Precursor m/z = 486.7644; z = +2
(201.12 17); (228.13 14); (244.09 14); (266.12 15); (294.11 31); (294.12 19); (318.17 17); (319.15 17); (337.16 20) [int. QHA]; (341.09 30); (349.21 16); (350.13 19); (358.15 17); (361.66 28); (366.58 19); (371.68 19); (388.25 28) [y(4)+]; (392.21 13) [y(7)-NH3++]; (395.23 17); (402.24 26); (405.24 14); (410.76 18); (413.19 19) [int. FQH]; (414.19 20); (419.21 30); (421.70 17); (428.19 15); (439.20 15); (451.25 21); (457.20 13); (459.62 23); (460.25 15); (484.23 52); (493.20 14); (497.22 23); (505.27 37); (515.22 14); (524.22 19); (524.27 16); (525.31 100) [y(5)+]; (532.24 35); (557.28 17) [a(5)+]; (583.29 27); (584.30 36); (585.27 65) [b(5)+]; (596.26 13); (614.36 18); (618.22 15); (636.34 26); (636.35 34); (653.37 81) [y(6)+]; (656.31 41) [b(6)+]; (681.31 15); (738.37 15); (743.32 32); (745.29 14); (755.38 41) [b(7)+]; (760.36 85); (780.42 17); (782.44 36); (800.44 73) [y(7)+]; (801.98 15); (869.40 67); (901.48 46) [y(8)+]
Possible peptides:
1. ATFQHAVAK | 99%
Mods: none; Chemical formula: C44H69N13O12; Cleavages seen: 7 of 8; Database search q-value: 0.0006; Measured neutral mass: 971.514 Da; Order not fixed by the main ion series: A8-K9

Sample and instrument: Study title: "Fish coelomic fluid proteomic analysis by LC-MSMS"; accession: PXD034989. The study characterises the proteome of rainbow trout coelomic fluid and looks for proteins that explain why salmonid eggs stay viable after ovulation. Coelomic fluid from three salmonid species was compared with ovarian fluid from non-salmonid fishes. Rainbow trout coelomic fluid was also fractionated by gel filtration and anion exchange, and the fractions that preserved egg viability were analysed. Proteins were digested with trypsin. Spectra from timsTOF Pro.